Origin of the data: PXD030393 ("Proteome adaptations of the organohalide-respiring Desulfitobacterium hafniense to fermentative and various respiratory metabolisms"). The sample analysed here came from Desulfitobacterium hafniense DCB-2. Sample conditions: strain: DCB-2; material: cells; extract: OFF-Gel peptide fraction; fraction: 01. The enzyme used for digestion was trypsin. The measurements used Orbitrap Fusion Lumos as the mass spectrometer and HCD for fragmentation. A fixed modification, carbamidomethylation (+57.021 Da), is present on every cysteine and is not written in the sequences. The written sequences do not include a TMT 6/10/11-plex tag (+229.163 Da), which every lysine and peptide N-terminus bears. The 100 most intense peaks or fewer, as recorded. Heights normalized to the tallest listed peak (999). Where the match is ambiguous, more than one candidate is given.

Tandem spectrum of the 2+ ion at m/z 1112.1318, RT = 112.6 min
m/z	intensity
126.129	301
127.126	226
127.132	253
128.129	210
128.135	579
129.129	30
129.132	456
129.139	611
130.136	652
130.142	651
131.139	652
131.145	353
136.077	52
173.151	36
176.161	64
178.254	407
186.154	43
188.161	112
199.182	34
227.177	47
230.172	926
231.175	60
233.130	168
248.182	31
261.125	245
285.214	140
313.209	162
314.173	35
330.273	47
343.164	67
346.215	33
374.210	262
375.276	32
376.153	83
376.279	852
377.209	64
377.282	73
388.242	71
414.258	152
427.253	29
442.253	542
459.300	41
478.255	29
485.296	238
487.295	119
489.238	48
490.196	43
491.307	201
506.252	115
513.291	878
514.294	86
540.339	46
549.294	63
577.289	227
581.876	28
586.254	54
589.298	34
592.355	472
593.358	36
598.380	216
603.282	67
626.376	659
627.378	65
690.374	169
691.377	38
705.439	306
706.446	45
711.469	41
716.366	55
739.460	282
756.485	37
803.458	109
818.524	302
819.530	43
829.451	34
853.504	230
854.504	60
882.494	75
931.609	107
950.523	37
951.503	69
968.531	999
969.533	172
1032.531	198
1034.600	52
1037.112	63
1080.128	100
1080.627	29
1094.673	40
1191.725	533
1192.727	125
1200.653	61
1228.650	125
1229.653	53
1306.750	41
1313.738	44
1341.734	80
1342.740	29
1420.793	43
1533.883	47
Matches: {"M[Oxidation]EAILNDPYILITDK": "99%"}
Calculated mass: 2222.2274 Da; Precursor error: +9.7 ppm; Neutral mass: 2222.249 Da; Order not shown by the fragments: none
Peaks accounted for:
126.13 reporter ion
127.13 reporter ion
127.13 reporter ion
128.13 reporter ion
128.14 reporter ion
129.13 reporter ion
129.13 reporter ion
129.14 reporter ion
130.14 reporter ion
130.14 reporter ion
131.14 reporter ion
131.15 reporter ion
136.08 imm Y
230.17 tag ion
231.18 tag ion iso1
314.17 internal EAI
343.16 internal LND
374.21 internal PYI
376.15 internal DPY
376.28 y1+
377.21 b1+
377.28 y1+ iso1
442.25 b2-CH4SO+
478.26 a2+
487.30 internal PYIL
489.24 internal DPYI
490.20 internal NDPY
491.31 y2+
506.25 b2+
513.29 b3-CH4SO+
514.29 b3-CH4SO+ iso1
549.29 a3+
577.29 b3+
592.36 y3+
593.36 y3+ iso1
626.38 b4-CH4SO+
627.38 b4-CH4SO+ iso1
690.37 b4+
691.38 b4+ iso1
705.44 y4+
706.45 y4+ iso1
739.46 b5-CH4SO+
803.46 b5+
818.52 y5+
819.53 y5+ iso1
853.50 b6-CH4SO+
854.50 b6-CH4SO+ iso1
931.61 y6+
968.53 b7-CH4SO+
969.53 b7-CH4SO+ iso1
1032.53 b7+
1080.13 precursor-CH4SO++
1080.63 precursor-CH4SO++ iso1
1094.67 y7+
1191.73 y8+
1192.73 y8+ iso1
1228.65 b9-CH4SO+
1229.65 b9-CH4SO+ iso1
1306.75 y9+
1341.73 b10-CH4SO+
1342.74 b10-CH4SO+ iso1
1420.79 y10+
1533.88 y11+